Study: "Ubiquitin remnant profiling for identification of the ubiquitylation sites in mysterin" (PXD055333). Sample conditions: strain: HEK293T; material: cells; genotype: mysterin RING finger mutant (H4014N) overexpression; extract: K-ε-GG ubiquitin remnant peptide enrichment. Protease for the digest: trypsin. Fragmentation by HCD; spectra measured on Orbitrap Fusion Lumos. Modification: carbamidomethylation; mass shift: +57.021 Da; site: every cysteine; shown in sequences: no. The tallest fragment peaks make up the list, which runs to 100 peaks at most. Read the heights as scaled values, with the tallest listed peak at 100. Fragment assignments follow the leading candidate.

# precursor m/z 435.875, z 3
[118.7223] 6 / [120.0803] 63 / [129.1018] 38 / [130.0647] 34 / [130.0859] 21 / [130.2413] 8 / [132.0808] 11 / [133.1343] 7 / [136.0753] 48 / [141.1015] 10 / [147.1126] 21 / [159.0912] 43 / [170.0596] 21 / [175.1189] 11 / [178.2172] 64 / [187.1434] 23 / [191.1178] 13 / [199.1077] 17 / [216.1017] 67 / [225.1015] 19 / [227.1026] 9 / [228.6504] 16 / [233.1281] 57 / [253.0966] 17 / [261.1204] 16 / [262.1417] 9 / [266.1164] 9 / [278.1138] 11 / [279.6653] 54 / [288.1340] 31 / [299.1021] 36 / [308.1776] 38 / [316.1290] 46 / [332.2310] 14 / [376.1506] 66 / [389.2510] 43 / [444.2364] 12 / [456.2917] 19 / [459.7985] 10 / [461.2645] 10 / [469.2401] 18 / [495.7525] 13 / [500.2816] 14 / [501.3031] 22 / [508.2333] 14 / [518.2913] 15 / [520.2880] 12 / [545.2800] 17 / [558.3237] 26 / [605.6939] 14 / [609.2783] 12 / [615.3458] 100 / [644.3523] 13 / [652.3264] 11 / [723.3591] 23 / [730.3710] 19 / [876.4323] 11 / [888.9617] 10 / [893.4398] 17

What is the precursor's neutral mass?
1304.603 Da, which is the difference m/z − 1.00728 multiplied by 3.

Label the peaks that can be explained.
147.1126 = y1 +K, 389.2510 = y2 +K(+114.04), 518.2913 = y3 +E, 615.3458 = y4 +P, 308.1776 = y4^2, 730.3710 = y5 +D, 893.4398 = y6 +Y, 495.7525 = y7^2 +P, 316.1290 = b2 +WE, 129.1018 = y1-18, 130.0859 = y1-17, 500.2816 = y3-18, 288.1340 = a2, 376.1506 = int. PYD, 469.2401 = int. PEK(+114.04), 136.0753 = imm Y, 159.0912 = imm W

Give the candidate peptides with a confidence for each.
WEPYDPEK(+114.04)K
Estimated probability: 99%

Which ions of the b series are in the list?
b2.

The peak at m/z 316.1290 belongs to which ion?
The m/z 316.1290 peak is b2, meaning the first 2 residues (WE), charge 1+.

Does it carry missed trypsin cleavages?
The peptide contains none.

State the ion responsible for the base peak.
For m/z 615.3458, the assignment is y4: the last 4 residues (PEKK), charge 1+.